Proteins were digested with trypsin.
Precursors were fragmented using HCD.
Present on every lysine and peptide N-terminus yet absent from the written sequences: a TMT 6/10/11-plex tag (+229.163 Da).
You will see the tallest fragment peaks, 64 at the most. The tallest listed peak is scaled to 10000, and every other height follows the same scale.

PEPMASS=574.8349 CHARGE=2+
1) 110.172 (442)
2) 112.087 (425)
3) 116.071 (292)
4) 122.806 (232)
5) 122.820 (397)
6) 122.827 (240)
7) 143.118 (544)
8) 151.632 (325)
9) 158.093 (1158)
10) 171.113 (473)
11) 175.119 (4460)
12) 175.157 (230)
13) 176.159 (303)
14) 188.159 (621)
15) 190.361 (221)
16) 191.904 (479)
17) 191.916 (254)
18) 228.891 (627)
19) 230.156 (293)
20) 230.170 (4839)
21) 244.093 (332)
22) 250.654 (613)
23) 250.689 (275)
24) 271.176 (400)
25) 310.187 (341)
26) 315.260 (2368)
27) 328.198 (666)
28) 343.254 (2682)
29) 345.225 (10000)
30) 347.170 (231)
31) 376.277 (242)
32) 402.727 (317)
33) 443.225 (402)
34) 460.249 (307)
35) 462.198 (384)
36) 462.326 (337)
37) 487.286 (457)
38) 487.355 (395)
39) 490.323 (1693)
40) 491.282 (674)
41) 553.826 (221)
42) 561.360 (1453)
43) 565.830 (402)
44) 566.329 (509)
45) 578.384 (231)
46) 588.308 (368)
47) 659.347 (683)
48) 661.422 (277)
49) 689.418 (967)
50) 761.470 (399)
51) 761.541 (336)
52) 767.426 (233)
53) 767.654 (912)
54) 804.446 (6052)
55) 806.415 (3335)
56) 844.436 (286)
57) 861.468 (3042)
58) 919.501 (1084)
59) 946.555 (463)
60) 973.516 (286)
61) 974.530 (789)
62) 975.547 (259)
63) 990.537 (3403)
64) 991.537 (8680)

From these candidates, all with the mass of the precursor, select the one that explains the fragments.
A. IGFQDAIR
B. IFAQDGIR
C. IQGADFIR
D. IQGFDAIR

Pick B, IFAQDGIR.

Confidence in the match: 99%
Fragment assignments: {"345.225": "y3+", "804.446": "b5+", "230.170": "tag ion", "175.119": "y1+", "806.415": "y7+", "861.468": "b6+", "343.254": "b1+", "315.260": "a1+", "490.323": "b2+", "561.360": "b3+", "158.093": "y1-NH3+", "689.418": "b4+", "659.347": "y6+", "328.198": "y3-NH3+", "143.118": "internal GI-CO", "566.329": "parent-H2O++ M+1", "171.113": "internal GI", "112.087": "immonium R-NH3", "565.830": "parent-H2O++", "443.225": "y4-NH3+", "271.176": "y2-NH3+", "462.198": "internal FAQD", "588.308": "y5+", "462.326": "a2+", "244.093": "internal QD", "460.249": "y4+", "844.436": "b6-NH3+", "661.422": "a4+", "347.170": "internal FAQ"}